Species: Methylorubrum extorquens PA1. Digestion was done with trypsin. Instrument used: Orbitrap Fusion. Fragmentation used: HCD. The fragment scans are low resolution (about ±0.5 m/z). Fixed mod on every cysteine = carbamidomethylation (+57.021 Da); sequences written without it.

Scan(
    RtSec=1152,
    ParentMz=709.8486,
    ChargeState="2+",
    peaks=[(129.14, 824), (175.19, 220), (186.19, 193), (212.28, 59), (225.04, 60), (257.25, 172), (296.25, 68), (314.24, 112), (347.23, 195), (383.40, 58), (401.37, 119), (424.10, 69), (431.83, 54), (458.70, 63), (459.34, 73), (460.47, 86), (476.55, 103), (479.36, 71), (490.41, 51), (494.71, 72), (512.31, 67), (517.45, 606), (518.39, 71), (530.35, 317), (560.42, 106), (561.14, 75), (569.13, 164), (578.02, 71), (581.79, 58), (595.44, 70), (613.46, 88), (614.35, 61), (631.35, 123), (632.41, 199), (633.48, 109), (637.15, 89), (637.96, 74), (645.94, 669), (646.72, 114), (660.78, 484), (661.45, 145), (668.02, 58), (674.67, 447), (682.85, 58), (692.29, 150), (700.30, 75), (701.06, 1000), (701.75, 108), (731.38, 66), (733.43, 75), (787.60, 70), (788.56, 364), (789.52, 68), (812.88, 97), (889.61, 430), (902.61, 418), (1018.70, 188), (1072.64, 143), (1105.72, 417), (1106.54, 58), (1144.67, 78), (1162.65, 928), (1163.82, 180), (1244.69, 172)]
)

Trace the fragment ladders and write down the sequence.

The precursor m/z of 709.8486 at charge 2+ translates to a neutral mass of 1417.683 Da.

Reading from the C-terminal end, the y series starts at water plus a proton (19.018):
y1 175.19: +156.17 = R
y3 347.23: +172.04 = a gap consistent with A + T, or D + G
y4 460.47: +113.24 = L/I
y5 517.45: +56.98 = G
y6 632.41: +114.96 = D
y7 731.38: +98.97 = V
y8 788.56: +57.18 = G
y9 889.61: +101.05 = T
y10 1018.70: +129.09 = E
y11 1105.72: +87.02 = S
y12 1162.65: +56.93 = G
How far from the last y ion to MH+? 256.04 = perhaps K/Q + K/Q

b series, read from the N-terminus, starting from a proton (1.007):
b 129.14: +128.13 = a gap consistent with K/Q, or A + G
b 257.25: +128.11 = K/Q
b 314.24: +56.99 = G
b 401.37: +87.13 = S
b 530.35: +128.98 = E
b 631.35: +101.00 = T
b 787.60: +156.25 = a gap consistent with R, or G + V
b 902.61: +115.01 = D
b 1072.64: +170.03 = a gap consistent with A + V, or G + L/I
b 1244.69: +172.05 = a gap consistent with A + T, or D + G
MH+ - H2O - last b ion: 155.99 = R

From these steps alone: {128.13}(K/Q)GSETGVDGL{172.05}R. Leu and Ile weigh the same, so both are written L.

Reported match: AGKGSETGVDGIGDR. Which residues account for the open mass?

- AG: calculated 128.059, observed 128.13
- GD: calculated 172.048, observed 172.05
Total: 1417.680 Da calculated, 1417.683 Da from the precursor.

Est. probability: 0.99
Marked peaks: 175.19 = y1, 347.23 = y3, 460.47 = y4, 517.45 = y5, 632.41 = y6, 731.38 = y7, 788.56 = y8, 889.61 = y9, 1018.70 = y10, 1105.72 = y11, 1162.65 = y12, 581.79 = y12^2+, 645.94 = y13^2+, 674.67 = y14^2+, 129.14 = b2, 257.25 = b3, 314.24 = b4, 401.37 = b5, 530.35 = b6, 631.35 = b7, 787.60 = b9, 902.61 = b10, 1072.64 = b12, 1244.69 = b14, 1144.67 = y12-H2O, 637.15 = y13-H2O^2+, 296.25 = b4-H2O, 383.40 = b5-H2O, 512.31 = b6-H2O, 613.46 = b7-H2O, 701.06 = precursor-H2O^2+, 701.75 = precursor-NH3^2+, 518.39 = y5 isotope, 633.48 = y6 isotope, 789.52 = y8 isotope, 1106.54 = y11 isotope, 1163.82 = y12 isotope